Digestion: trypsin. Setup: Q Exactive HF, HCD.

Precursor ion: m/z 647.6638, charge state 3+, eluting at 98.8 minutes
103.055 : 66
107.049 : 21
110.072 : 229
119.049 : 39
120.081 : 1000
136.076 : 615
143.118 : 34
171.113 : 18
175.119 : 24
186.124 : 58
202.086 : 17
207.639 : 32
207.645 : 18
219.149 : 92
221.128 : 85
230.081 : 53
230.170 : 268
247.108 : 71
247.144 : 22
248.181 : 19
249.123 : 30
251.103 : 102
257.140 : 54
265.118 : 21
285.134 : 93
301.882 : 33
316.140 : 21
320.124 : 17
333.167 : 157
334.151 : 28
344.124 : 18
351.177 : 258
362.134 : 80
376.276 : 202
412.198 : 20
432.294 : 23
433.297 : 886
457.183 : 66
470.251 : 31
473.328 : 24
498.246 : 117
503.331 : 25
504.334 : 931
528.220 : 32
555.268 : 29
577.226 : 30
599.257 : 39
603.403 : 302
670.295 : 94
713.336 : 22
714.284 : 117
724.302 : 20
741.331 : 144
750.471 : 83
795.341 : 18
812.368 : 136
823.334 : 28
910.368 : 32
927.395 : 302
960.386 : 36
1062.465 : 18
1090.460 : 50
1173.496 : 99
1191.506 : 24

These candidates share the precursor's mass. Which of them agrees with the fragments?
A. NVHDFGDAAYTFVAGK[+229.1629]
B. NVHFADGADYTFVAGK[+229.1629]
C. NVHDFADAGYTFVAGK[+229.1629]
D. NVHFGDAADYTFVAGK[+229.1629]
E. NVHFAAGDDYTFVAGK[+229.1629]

Answer: D

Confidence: 99%
Assignments: 110.07 immonium H, 120.08 immonium F, 136.08 immonium Y, 143.12 internal VA-CO, 171.11 internal VA, 186.12 a2, 219.15 internal FV-CO, 221.13 internal TF-CO, 230.17 tag ion, 247.11 internal YT-H2O, 247.14 internal FV, 249.12 internal TF, 257.14 internal HF-CO, 265.12 internal YT, 285.13 internal HF, 320.12 internal FGD, 333.17 b3-H2O, 334.15 b3-NH3, 351.18 b3, 376.28 y1, 433.30 y2, 457.18 internal HFGD, 470.25 a4, 498.25 b4, 504.33 y3, 555.27 b5, 603.40 y4, 670.30 b6, 713.34 a7, 724.30 b7-NH3, 741.33 b7, 750.47 y5, 795.34 b8-NH3, 812.37 b8, 910.37 b9-NH3, 927.40 b9, 1062.47 a10, 1090.46 b10, 1173.50 b11-H2O, 1191.51 b11